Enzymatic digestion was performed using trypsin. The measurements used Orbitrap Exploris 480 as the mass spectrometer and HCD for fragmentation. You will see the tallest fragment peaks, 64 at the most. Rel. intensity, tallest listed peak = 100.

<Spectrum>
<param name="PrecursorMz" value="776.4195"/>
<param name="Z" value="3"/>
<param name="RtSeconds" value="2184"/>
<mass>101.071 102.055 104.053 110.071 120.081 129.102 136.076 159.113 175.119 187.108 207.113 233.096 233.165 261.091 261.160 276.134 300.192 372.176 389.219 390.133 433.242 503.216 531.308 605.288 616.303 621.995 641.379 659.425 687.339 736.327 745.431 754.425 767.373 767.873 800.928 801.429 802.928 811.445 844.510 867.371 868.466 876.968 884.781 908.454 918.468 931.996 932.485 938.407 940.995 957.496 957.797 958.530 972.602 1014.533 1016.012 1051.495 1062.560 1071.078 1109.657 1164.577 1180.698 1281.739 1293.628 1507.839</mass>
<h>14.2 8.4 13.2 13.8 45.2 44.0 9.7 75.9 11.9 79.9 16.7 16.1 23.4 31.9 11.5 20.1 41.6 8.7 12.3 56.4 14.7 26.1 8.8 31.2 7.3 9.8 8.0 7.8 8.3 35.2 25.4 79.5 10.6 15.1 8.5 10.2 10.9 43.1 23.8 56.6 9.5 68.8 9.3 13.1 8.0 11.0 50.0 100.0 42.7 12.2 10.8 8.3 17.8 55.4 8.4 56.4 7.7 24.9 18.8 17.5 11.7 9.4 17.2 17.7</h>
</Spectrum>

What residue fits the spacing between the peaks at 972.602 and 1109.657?
The two peaks differ by 137.055; this matches histidine (H), residue mass 137.059.

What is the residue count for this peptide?
20 residues in total.

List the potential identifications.
#1 SVLFQMNPETAHKVTLWGLR (confidence 99%)

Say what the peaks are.
101.071: imm. Q
102.055: imm. E
104.053: imm. M
110.071: imm. H
120.081: imm. F
159.113: a2
175.119: y1
187.108: b2
233.165: internal-LF-28
261.160: internal-LF
276.134: internal-FQ
300.192: b3
389.219: internal-LFQ
531.308: y4
641.379: y11(2+)
745.431: y6
754.425: y13(2+)
802.928: y14-17(2+)
811.445: y14(2+)
844.510: y7
876.968: y15(2+)
931.996: y16-18(2+)
932.485: y16-17(2+)
940.995: y16(2+)
972.602: y8
1014.533: y17(2+)
1062.560: y18-17(2+)
1071.078: y18(2+)
1109.657: y9
1180.698: y10
1281.739: y11
1507.839: y13
Probable second peptide in the scan: MEELLAMMGDGTQK, 2+, precursor 777.36. Ions: b2 261.091, b3 390.133, y4 433.242, b4 503.216, y6 605.288, b5 616.303, b6 687.339, y7 736.327, y8 867.371, y9 938.407, y10 1051.495, y11 1164.577, y12 1293.628